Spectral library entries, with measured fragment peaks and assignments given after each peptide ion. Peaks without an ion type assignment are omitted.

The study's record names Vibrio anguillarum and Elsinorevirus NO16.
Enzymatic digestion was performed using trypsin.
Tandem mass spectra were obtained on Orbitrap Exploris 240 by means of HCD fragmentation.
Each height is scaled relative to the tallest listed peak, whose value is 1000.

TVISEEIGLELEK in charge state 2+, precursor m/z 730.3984
m=102.055 i=42 imm E
m=129.103 i=77 y1-H2O
m=130.086 i=27 y1-NH3
m=147.113 i=78 y1
m=171.114 i=47 int IG
m=173.128 i=1000 a2
m=183.113 i=45 b2-H2O
m=201.123 i=612 b2
m=215.139 i=38 int EI-CO
m=217.083 i=54 int SE
m=243.134 i=38 int EI
m=258.145 i=43 y2-H2O
m=259.092 i=28 int EE
m=276.156 i=31 y2
m=300.156 i=69 int EIG
m=312.156 i=46 int ISE-H2O
m=314.208 i=40 b3
m=330.165 i=28 int ISE
m=346.126 i=76 int SEE
m=372.176 i=34 int EEI
m=389.240 i=95 y3
m=413.239 i=29 int EIGL
m=459.210 i=65 int ISEE
m=500.273 i=30 y4-H2O
m=518.281 i=105 y4
m=631.366 i=43 y5
m=688.387 i=245 y6
m=801.471 i=131 y7
m=930.512 i=75 y8
m=1059.566 i=76 y9
m=1146.588 i=270 y10
m=1259.666 i=152 y11
Reliability: almost certain, 99%

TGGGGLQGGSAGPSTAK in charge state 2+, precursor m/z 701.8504
m=101.071 i=85 imm Q
m=115.050 i=98 int GG
m=129.102 i=88 y1-H2O
m=147.112 i=106 y1
m=155.082 i=55 int GP
m=159.076 i=177 b2
m=172.071 i=92 int GGG
m=216.097 i=76 b3
m=218.150 i=93 y2
m=228.135 i=61 int GGL
m=229.095 i=143 int GGGG
m=285.155 i=78 int GGGL
m=312.131 i=426 b5-H2O
m=319.198 i=155 y3
m=330.142 i=154 b5
m=415.229 i=370 a6
m=425.214 i=187 b6-H2O
m=443.226 i=156 b6
m=471.737 i=67 y11-H2O++
m=503.281 i=321 y5
m=553.273 i=78 b7-H2O
m=560.306 i=413 y6
m=631.342 i=256 y7
m=718.371 i=156 y8
m=775.398 i=244 y9
m=814.401 i=89 y10-H2O
m=832.413 i=1000 y10
m=942.465 i=93 y11-H2O
m=943.449 i=562 y11-NH3
m=960.476 i=266 y11
m=1073.567 i=112 y12
m=1130.571 i=106 y13
Reliability: almost certain, 99%

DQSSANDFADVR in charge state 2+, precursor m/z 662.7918
m=147.077 i=32 int SS-CO
m=158.092 i=27 y1-NH3
m=159.077 i=23 int SA
m=175.072 i=26 int SS
m=175.119 i=279 y1
m=216.098 i=32 a2
m=226.082 i=114 b2-H2O
m=227.066 i=232 b2-NH3
m=244.093 i=596 b2
m=257.160 i=44 y2-NH3
m=274.187 i=1000 y2
m=313.115 i=96 b3-H2O
m=314.099 i=45 b3-NH3
m=331.123 i=53 b3
m=389.214 i=78 y3
m=400.147 i=42 b4-H2O
m=460.253 i=109 y4
m=607.322 i=335 y5
m=722.348 i=119 y6
m=819.365 i=48 y7-NH3
m=836.388 i=321 y7
m=890.405 i=28 y8-NH3
m=907.424 i=256 y8
m=994.459 i=315 y9
m=1063.482 i=36 y10-H2O
m=1081.492 i=639 y10
Reliability: almost certain, 99%

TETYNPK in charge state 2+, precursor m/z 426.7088
m=102.055 i=242 imm E
m=129.102 i=299 y1-H2O
m=136.077 i=190 imm Y
m=203.103 i=837 a2
m=226.154 i=149 y2-H2O
m=231.097 i=169 b2
m=244.164 i=1000 y2
m=341.184 i=192 y3-NH3
m=358.211 i=279 y3
m=622.317 i=498 y5
Reliability: highly likely, 90%

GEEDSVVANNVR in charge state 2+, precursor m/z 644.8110
m=102.055 i=210 imm E
m=158.092 i=37 y1-NH3
m=159.076 i=399 a2
m=159.113 i=48 int SV-CO
m=175.119 i=185 y1
m=187.071 i=495 b2
m=187.107 i=32 int SV
m=203.066 i=29 int DS
m=227.065 i=85 int ED-H2O
m=229.092 i=40 int NN
m=241.082 i=58 int EE-H2O
m=245.076 i=79 int ED
m=257.161 i=32 y2-NH3
m=259.092 i=40 int EE
m=274.187 i=63 y2
m=284.125 i=42 int DSV-H2O
m=298.103 i=30 b3-H2O
m=300.130 i=48 int ANN
m=302.134 i=23 int DSV
m=314.098 i=117 int EDS-H2O
m=316.115 i=61 b3
m=328.163 i=26 int NNV
m=332.109 i=58 int EDS
m=371.202 i=69 y3-NH3
m=388.228 i=62 y3
m=399.198 i=37 int VANN
m=431.137 i=21 b4
m=485.246 i=53 y4-NH3
m=500.164 i=20 b5-H2O
m=502.273 i=165 y4
m=518.171 i=36 b5
m=556.286 i=34 y5-NH3
m=573.310 i=667 y5
m=655.352 i=48 y6-NH3
m=672.379 i=1000 y6
m=771.446 i=329 y7
m=858.477 i=390 y8
m=955.497 i=29 y9-H2O
m=956.494 i=31 y9-H2O M+1
m=973.503 i=281 y9
m=1084.533 i=35 y10-H2O
m=1102.544 i=112 y10
Reliability: almost certain, 99%